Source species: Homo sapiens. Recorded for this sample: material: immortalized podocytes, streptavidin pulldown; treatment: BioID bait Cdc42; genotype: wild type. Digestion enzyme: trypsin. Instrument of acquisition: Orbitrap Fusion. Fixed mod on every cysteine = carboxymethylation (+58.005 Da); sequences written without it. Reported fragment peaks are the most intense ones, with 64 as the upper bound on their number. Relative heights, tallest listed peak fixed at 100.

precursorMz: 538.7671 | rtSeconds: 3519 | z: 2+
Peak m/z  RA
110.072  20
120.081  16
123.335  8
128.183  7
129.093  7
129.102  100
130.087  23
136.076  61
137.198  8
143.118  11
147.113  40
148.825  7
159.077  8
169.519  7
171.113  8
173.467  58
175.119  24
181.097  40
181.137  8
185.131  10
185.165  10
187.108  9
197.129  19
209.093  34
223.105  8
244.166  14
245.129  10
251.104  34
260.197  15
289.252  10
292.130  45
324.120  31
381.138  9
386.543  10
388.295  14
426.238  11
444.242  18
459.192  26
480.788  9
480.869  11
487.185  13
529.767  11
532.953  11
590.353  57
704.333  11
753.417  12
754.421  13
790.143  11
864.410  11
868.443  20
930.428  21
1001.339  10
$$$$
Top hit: (-17.03)-QPDYSDKIK 99%
Modified residues: cyclisation to pyroglutamate on the N-terminus; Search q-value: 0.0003; Protein: Serine/threonine-protein phosphatase 1 regulatory subunit 10 (PPP1R10, Q96QC0); Position in protein: 603-611; Organism: Homo sapiens
Annotated peaks: 129.102 y1-18, 130.087 y1-17, 136.076 imm. Y, 147.113 y1, 181.097 a2, 209.093 b2, 260.197 y2, 324.120 b3, 388.295 y3, 459.192 a4, 487.185 b4, 529.767 p-18^2+, 590.353 y5, 753.417 y6, 868.443 y7, 930.428 b8